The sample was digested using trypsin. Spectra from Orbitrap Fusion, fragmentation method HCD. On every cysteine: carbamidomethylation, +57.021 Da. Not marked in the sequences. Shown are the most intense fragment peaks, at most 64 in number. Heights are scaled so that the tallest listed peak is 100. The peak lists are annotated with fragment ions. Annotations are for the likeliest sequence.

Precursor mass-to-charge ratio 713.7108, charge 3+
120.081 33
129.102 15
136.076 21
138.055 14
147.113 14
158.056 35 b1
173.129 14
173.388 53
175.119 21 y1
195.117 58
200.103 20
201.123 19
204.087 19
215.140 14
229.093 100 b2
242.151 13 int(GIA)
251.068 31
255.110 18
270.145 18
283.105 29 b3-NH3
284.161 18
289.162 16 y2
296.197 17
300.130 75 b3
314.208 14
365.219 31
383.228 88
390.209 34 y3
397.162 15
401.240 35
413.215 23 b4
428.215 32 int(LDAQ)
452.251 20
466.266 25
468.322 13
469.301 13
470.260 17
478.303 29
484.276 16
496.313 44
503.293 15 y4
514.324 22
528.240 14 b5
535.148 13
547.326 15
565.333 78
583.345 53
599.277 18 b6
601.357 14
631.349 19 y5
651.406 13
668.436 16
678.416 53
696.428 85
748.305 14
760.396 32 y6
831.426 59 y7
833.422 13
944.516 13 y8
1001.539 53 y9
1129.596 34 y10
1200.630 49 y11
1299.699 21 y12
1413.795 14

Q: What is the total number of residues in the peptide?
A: 20 residues in total.

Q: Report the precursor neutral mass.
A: Take the m/z, subtract 1.00728, multiply what remains by 3, and you get 2138.111 Da.

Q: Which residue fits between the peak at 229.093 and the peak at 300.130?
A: That is a gap of 71.037, so it matches alanine (A) (residue mass 71.037).

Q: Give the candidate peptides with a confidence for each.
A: [Carbamyl]-NAALDAQLVAQGIAEQLTNR
Posterior probability: 90%

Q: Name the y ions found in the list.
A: y1, y2, y3, y4, y5, y6, y7, y8, y9, y10, y11 and y12.